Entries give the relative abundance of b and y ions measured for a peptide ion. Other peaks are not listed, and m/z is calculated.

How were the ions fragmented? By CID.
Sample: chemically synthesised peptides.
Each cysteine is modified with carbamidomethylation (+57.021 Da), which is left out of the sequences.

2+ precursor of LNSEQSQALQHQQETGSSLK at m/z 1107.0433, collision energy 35
315.166[3.5] "b3" / 347.229[9.6] "y3" /
434.261[9.8] "y4" / 444.209[3.8] "b4" /
491.282[20.2] "y5" / 557.778[2.0] "y10^2" /
572.267[9.3] "b5" / 592.330[36.1] "y6" /
618.802[3.5] "b11^2" / 659.299[6.9] "b6" /
678.349[3.6] "y12^2" / 682.831[6.0] "b12^2" /
713.868[8.0] "y13^2" / 721.373[34.0] "y7" /
746.861[2.8] "b13^2" / 777.897[3.7] "y14^2" /
787.358[17.2] "b7" / 811.382[2.4] "b14^2" /
821.413[22.6] "y15^2" / 849.431[29.5] "y8" /
858.395[15.1] "b8" / 861.906[11.9] "b15^2" /
885.442[14.9] "y16^2" / 890.416[6.2] "b16^2" /
949.964[14.7] "y17^2" / 977.448[50.5] "b18^2" /
977.490[50.5] "y9" / 993.480[71.7] "y18^2" /
1033.990[19.9] "b19^2" / 1050.501[37.6] "y19^2" /
1114.549[78.9] "y10" / 1236.597[46.9] "b11" /
1242.607[100.0] "y11" / 1355.691[97.9] "y12" /
1364.655[45.6] "b12" / 1426.729[92.2] "y13" /
1492.714[32.8] "b13" / 1621.756[56.3] "b14" /
1641.819[40.8] "y15" / 1722.804[19.4] "b15" /
1769.878[4.2] "y16" / 1779.826[10.5] "b16" /
1866.858[10.3] "b17" / 1953.890[1.4] "b18" /
1985.952[2.1] "y18"

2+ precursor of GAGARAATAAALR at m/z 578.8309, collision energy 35
175.119[22.9] "y1" / 186.087[3.6] "b3" /
257.124[5.4] "b4" / 278.154[0.9] "b7^2" /
288.203[3.4] "y2" / 328.677[1.4] "b8^2" /
337.203[0.3] "y7^2" / 359.240[6.0] "y3" /
364.196[6.1] "b9^2" / 399.714[12.9] "b10^2" /
413.226[37.3] "b5" / 430.277[13.3] "y4" /
435.233[8.4] "b11^2" / 450.772[6.5] "y9^2" /
484.263[6.8] "b6" / 486.291[3.3] "y10^2" /
491.775[1.6] "b12^2" / 501.314[21.4] "y5" /
514.802[65.6] "y11^2" / 550.320[7.9] "y12^2" /
555.300[14.7] "b7" / 602.362[37.6] "y6" /
656.347[16.2] "b8" / 673.399[50.0] "y7" /
727.385[19.3] "b9" / 744.436[95.4] "y8" /
798.422[41.5] "b10" / 869.459[88.6] "b11" /
900.537[1.4] "y9" / 971.574[0.7] "y10" /
982.543[100.0] "b12" / 1028.596[9.5] "y11"

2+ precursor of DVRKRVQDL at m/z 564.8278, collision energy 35
215.103[0.3] "b2" / 247.129[0.2] "y2" /
371.204[1.0] "b3" / 375.187[0.2] "y3" /
377.738[0.1] "b6^2" / 379.730[0.1] "y6^2" /
441.767[20.5] "b7^2" / 457.780[2.6] "y7^2" /
474.256[0.5] "y4" / 499.281[34.3] "b8^2" /
499.299[34.3] "b4" / 507.314[100.0] "y8^2" /
630.357[0.5] "y5" / 655.400[0.3] "b5" /
754.468[0.2] "b6" / 758.452[1.3] "y6"

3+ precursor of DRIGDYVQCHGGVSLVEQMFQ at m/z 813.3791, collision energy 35
272.135[0.4] "b2" / 279.138[0.3] "b5^2" /
294.145[7.9] "y2" / 385.219[0.4] "b3" /
410.203[0.3] "b7^2" / 425.185[4.0] "y3" /
442.241[0.8] "b4" / 474.233[0.4] "b8^2" /
553.244[4.4] "y4" / 554.248[2.5] "b9^2" /
557.268[2.4] "b5" / 622.777[1.3] "b10^2" /
651.288[1.7] "b11^2" / 666.324[3.0] "y12^2" /
679.799[3.1] "b12^2" / 682.286[9.5] "y5" /
720.331[2.3] "b6" / 729.333[17.4] "b13^2" /
746.340[4.0] "y13^2" / 772.849[3.7] "b14^2" /
781.355[11.9] "y6" / 819.400[1.4] "b7" /
829.391[11.7] "b15^2" / 859.903[0.4] "y15^2" /
878.925[47.7] "b16^2" / 894.439[1.9] "y7" /
941.435[2.8] "y16^2" / 943.447[25.2] "b17^2" /
947.458[3.4] "b8" / 981.471[4.9] "y8" /
998.948[2.7] "y17^2" / 1007.476[54.0] "b18^2" /
1027.459[2.0] "y18^2" / 1072.996[100.0] "b19^2" /
1080.539[1.5] "y9" / 1084.001[2.0] "y19^2" /
1107.489[1.4] "b9" / 1137.561[2.2] "y10" /
1146.530[94.1] "b20^2" / 1194.582[0.6] "y11" /
1244.548[0.4] "b10" / 1301.569[0.2] "b11" /
1331.641[0.2] "y12" / 1457.659[0.2] "b13" /
1544.691[0.1] "b14" / 1657.775[0.1] "b15"

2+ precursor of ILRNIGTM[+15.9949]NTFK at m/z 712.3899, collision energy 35
227.175[4.9] "b2" / 294.181[50.8] "y2" /
334.216[1.2] "b6^2" / 379.181[3.9] "y6^2" /
383.277[35.8] "b3" / 395.229[24.9] "y3" /
458.258[4.7] "b8^2" / 464.234[5.3] "y8^2" /
497.319[36.0] "b4" / 509.272[36.3] "y4" /
515.279[15.4] "b9^2" / 521.255[6.9] "y9^2" /
565.803[66.0] "b10^2" / 599.306[35.8] "y10^2" /
610.404[100.0] "b5" / 639.337[20.3] "b11^2" /
656.307[37.5] "y5" / 667.425[42.8] "b6" /
757.355[20.9] "y6" / 768.473[42.7] "b7" /
814.376[84.8] "y7" / 915.508[37.4] "b8" /
927.460[28.1] "y8" / 1029.551[36.4] "b9" /
1041.503[46.1] "y9" / 1130.599[66.4] "b10" /
1197.604[5.5] "y10" / 1277.667[84.2] "b11"

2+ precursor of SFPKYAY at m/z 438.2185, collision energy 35
182.081[1.8] "y1" / 235.108[37.8] "b2" /
253.118[0.3] "y2" / 272.642[0.1] "y4^2" /
312.163[0.1] "b5^2" / 321.168[26.7] "y5^2" /
332.160[0.2] "b3" / 347.682[0.2] "b6^2" /
394.703[0.7] "y6^2" / 416.182[0.4] "y3" /
460.255[0.3] "b4" / 544.277[0.6] "y4" /
623.319[0.6] "b5" / 641.329[100.0] "y5" /
694.356[4.1] "b6" / 788.398[0.1] "y6"

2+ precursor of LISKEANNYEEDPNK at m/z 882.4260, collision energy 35
261.156[1.8] "y2" / 314.207[1.9] "b3" /
358.208[59.4] "y3" / 442.302[3.2] "b4" /
473.235[14.7] "y4" / 517.269[0.1] "b9^2" /
571.345[12.0] "b5" / 597.257[0.3] "y10^2" /
602.278[12.1] "y5" / 642.382[7.7] "b6" /
646.312[0.4] "b11^2" / 661.778[0.2] "y11^2" /
725.826[21.1] "y12^2" / 731.321[14.3] "y6" /
752.352[1.7] "b13^2" / 756.425[8.4] "b7" /
769.342[100.0] "y13^2" / 809.373[2.8] "b14^2" /
825.884[7.6] "y14^2" / 870.468[4.2] "b8" /
894.384[12.3] "y7" / 1008.427[15.6] "y8" /
1033.531[6.9] "b9" / 1122.470[26.7] "y9" /
1162.574[9.7] "b10" / 1193.507[43.6] "y10" /
1291.616[18.5] "b11" / 1322.550[41.5] "y11" /
1406.643[97.9] "b12" / 1450.645[2.9] "y12" /
1503.696[1.6] "b13" / 1537.677[10.0] "y13" /
1617.739[2.3] "b14"

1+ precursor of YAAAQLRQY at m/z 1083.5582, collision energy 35
306.145[1.5] "b3" / 310.140[0.5] "y2" /
377.182[3.5] "b4" / 466.241[4.1] "y3" /
505.241[7.1] "b5" / 579.325[4.8] "y4" /
618.325[9.8] "b6" / 707.383[3.4] "y5" /
774.426[80.3] "b7" / 778.421[6.8] "y6" /
849.458[7.2] "y7" / 902.484[32.4] "b8" /
920.495[100.0] "y8"

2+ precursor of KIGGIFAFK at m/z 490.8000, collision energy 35
147.113[2.3] "y1" / 235.160[0.1] "b5^2" /
242.186[4.9] "b2" / 294.181[6.1] "y2" /
299.208[0.7] "b3" / 308.694[0.1] "b6^2" /
313.189[0.3] "y5^2" / 344.213[0.2] "b7^2" /
356.229[0.4] "b4" / 365.218[3.6] "y3" /
370.211[0.1] "y7^2" / 426.753[1.2] "y8^2" /
469.313[2.4] "b5" / 512.287[6.0] "y4" /
616.382[2.9] "b6" / 625.371[1.4] "y5" /
682.392[4.0] "y6" / 687.419[9.1] "b7" /
739.414[100.0] "y7" / 834.487[15.1] "b8" /
852.498[79.2] "y8"